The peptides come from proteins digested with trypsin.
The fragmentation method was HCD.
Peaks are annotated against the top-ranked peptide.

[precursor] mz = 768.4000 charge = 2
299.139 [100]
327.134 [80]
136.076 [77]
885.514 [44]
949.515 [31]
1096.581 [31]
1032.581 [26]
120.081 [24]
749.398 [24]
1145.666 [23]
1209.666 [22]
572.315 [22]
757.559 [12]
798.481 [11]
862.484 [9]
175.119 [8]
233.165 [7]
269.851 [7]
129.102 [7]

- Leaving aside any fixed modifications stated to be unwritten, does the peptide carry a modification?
  Yes, list oxidation on M8.

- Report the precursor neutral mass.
  1534.785 Da, obtained as 2 × (m/z − 1.00728).

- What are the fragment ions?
  120.081: immonium F; 136.076: immonium Y; 175.119: y1; 299.139: a2; 327.134: b2; 572.315: y5-64; 749.398: y6; 798.481: y7-64; 862.484: y7; 885.514: y8-64; 949.515: y8; 1032.581: y9-64; 1096.581: y9; 1145.666: y10-64; 1209.666: y10

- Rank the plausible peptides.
  1. YYLFSLIM[+15.9949]NLSR 0.99

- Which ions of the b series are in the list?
  b2.

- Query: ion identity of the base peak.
  The peak at m/z 299.139 is a2: the first 2 residues (YY), charge 1+, minus CO.

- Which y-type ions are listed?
  y1, y6, y7, y8, y9 and y10.